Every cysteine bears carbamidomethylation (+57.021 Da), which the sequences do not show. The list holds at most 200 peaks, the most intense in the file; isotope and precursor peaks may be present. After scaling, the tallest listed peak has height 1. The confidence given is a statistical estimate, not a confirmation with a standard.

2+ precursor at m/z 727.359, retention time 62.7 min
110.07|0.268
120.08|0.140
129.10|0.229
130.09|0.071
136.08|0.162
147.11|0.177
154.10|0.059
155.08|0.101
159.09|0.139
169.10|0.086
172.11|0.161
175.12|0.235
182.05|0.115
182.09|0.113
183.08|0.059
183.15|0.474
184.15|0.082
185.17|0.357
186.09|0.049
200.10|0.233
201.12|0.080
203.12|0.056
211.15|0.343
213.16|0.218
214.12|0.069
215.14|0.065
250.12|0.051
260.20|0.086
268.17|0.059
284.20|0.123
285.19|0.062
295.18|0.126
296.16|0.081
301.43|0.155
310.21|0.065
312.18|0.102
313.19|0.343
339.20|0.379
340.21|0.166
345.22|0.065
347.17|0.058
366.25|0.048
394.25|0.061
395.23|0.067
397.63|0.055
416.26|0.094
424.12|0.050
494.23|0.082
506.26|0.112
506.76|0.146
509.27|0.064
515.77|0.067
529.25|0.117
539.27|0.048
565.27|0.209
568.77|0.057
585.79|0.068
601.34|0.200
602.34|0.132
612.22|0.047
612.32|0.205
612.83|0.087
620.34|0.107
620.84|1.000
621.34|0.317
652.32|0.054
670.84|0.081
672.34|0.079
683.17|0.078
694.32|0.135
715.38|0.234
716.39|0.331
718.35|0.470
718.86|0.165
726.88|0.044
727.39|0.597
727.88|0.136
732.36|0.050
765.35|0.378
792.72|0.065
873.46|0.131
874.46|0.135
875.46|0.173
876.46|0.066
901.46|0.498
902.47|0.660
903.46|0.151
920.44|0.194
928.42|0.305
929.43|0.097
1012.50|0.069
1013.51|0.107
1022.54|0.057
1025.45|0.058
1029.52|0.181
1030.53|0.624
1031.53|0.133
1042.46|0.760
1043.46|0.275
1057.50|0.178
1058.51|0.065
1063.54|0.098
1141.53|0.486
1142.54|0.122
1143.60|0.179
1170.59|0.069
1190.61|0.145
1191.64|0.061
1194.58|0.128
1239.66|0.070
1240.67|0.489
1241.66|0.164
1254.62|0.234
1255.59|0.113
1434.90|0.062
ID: QALVNYAEAFGDR (0.99)
Modifications: none
Share of listed intensity explained: 30%
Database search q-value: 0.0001
Taxon: Danio rerio
Observed mass: 1452.703 Da
Order not shown by the fragments: Q1-A2, G11-D12
Assignments: 175.12 (y1), 347.17 (y3), 494.23 (y4), 565.27 (y5), 694.32 (y6), 765.35 (y7), 928.42 (y8), 1042.46 (y9), 1141.53 (y10), 1254.62 (y11), 200.10 (b2), 313.19 (b3), 182.09 (b2-18), 183.08 (b2-17), 295.18 (b3-18), 296.16 (b3-17), 394.25 (b4-18), 395.23 (b4-17), 509.27 (b5-17), 672.34 (b6-17), 172.11 (a2), 285.19 (a3), 718.35 (precursor-18(2+)), 284.20 (int. ALV), 120.08 (immonium F), 136.08 (immonium Y), 718.86 (precursor-18(2+)+i), 929.43 (y8+i), 1043.46 (y9+i), 1142.54 (y10+i)
Probably mixed in: VLPLQWNGQAGLR [z=2] - 213.16 (b2), 310.21 (b3), 345.22 (y3), 416.26 (y4), 601.34 (y6), 715.38 (y7), 901.46 (y8), 1029.52 (y9), 1239.66 (y11)

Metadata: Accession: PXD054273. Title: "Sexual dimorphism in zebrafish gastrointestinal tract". The material is from Danio rerio. Sample conditions: material: gastrointestinal tract. Enzymatic digestion was performed using trypsin. Fragment spectra were generated by HCD and measured on Q Exactive HF.